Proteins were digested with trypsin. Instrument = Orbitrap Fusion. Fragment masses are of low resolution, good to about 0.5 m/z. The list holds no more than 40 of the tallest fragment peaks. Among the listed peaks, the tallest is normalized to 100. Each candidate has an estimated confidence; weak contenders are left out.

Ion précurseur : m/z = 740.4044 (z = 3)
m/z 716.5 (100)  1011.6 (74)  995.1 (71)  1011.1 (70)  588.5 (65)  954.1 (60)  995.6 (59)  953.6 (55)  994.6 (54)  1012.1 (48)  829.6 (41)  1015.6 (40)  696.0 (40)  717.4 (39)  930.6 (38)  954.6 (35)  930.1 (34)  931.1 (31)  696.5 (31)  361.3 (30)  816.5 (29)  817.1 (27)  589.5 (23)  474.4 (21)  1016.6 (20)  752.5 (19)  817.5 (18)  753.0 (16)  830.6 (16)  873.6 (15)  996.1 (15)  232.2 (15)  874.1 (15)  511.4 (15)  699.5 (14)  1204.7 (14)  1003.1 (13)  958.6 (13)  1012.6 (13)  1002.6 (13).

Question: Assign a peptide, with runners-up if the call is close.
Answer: VVDPLGKPIDGLGEIQNIEGR (99%)

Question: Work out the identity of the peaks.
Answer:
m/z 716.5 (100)[y6]  1011.6 (74)[n/a]  995.1 (71)[n/a]  1011.1 (70)[y19²⁺]  588.5 (65)[y5]  954.1 (60)[n/a]  995.6 (59)[n/a]  953.6 (55)[y18²⁺]  994.6 (54)[b19²⁺]  1012.1 (48)[n/a]  829.6 (41)[y7]  1015.6 (40)[y9]  696.0 (40)[b14²⁺]  717.4 (39)[y6+i]  930.6 (38)[n/a]  954.6 (35)[n/a]  930.1 (34)[b18²⁺]  931.1 (31)[n/a]  696.5 (31)[n/a]  361.3 (30)[y3]  816.5 (29)[b16²⁺]  817.1 (27)[n/a]  589.5 (23)[y5+i]  474.4 (21)[y4]  1016.6 (20)[y9+i]  752.5 (19)[b15²⁺]  817.5 (18)[n/a]  753.0 (16)[n/a]  830.6 (16)[y7+i]  873.6 (15)[b17²⁺]  996.1 (15)[n/a]  232.2 (15)[y2]  874.1 (15)[n/a]  511.4 (15)[n/a]  699.5 (14)[y6-NH3]  1204.7 (14)[b12]  1003.1 (13)[n/a]  958.6 (13)[y8]  1012.6 (13)[n/a]  1002.6 (13)[n/a].

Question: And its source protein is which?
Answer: ATP synthase subunit alpha (atpA, B7GTZ1, Bifidobacterium longum), residues 111 to 131.

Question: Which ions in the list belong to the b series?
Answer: b12, b14, b15, b16, b17, b18 and b19.

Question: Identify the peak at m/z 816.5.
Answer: The peak at m/z 816.5 is the ion b16²⁺, which here means the first 16 residues (VVDPLGKPIDGLGEIQ), charge 2+.

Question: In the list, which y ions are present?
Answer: y2, y3, y4, y5, y6, y7, y8, y9, y18 and y19.